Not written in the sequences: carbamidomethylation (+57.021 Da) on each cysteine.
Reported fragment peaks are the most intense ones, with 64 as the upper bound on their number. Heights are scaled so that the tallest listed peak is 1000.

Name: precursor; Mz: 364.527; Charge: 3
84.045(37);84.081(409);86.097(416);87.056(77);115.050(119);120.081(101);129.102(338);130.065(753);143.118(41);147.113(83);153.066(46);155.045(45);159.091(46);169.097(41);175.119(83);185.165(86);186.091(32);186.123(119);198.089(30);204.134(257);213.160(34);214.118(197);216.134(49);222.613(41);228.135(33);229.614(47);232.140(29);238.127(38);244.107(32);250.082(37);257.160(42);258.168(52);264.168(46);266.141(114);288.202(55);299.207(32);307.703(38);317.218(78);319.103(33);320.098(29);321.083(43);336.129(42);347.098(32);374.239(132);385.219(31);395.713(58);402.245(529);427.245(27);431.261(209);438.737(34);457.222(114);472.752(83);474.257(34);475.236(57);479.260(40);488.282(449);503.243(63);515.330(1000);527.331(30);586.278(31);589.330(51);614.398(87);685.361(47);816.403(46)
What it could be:
* KMGWTGGGLGK 0.99
Modified residues: none; Monoisotopic mass: 1090.5593 Da; Share of listed intensity explained: 37%; Cleavages seen: 7 of 10; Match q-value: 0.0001; Observed mass: 1090.559 Da; Order taken from the database: K1-W4
Peak annotations: 147.113 (y1), 204.134 (y2), 317.218 (y3), 374.239 (y4), 431.261 (y5), 216.134 (y5 2+), 488.282 (y6), 589.330 (y7), 503.243 (b4), 129.102 (y1-H2O), 186.123 (y2-H2O), 299.207 (y3-H2O), 586.278 (b5-H2O), 228.135 (int. GGL), 84.081 (imm. K-NH3), 86.097 (imm. L/I), 159.091 (imm. W)

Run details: Sample species: Homo sapiens. Sample details: strain: HEK-293T; material: cells. Peptides were generated by digestion with trypsin. MS/MS on Q Exactive, fragmentation by HCD.